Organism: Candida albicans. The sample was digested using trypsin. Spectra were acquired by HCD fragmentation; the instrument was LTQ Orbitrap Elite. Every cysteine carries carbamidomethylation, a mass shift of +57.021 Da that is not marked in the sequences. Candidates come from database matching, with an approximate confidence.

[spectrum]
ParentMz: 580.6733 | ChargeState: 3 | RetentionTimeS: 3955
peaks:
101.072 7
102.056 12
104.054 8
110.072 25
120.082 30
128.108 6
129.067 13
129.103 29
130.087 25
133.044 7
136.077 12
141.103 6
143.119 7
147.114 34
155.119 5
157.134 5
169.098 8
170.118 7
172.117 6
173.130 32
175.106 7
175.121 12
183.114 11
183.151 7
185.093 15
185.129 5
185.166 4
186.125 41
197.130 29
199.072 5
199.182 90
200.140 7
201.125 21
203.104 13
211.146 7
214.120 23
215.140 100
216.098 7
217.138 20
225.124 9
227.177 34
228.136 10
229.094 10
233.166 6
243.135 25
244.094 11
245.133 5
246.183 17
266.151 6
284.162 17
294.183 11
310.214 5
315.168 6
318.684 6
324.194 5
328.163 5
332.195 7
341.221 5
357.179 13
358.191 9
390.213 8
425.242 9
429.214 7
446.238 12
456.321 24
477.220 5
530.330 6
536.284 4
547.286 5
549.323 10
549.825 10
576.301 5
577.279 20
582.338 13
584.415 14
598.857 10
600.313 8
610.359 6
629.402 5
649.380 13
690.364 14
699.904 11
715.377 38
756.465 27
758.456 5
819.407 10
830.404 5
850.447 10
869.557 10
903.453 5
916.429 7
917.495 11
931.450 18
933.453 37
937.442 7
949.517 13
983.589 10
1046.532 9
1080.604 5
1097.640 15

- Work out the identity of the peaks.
  147.114  y1+
246.183  y2+
456.321  y4+
584.415  y5+
756.465  y7+
869.557  y8+
983.589  y9+
1097.640  y10+
549.323  y10++
598.857  y11++
649.380  y12++
699.904  y13++
243.135  b2+
129.103  y1-H2O+
130.087  y1-NH3+
341.221  y6-H2O++
1080.604  y10-NH3+
225.124  b2-H2O+
324.194  b3-H2O+
425.242  b4-H2O+
102.056  a1+
215.140  a2+
310.214  int. PIV
315.168  int. TVN
328.163  int. VNN
429.214  int. TVNN
549.825  y10++ isotope

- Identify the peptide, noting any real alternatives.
  EIVTTVNNLGDKPIVK
Confidence in the match: 99%
Runners-up: none
Probably mixed in: ILTDPLDSQR, charge 2, m/z 579.31; its peaks: y1+ 175.121, b2+ 227.177, y3+ 390.213, y6+ 715.377, y7+ 830.404, y8+ 931.450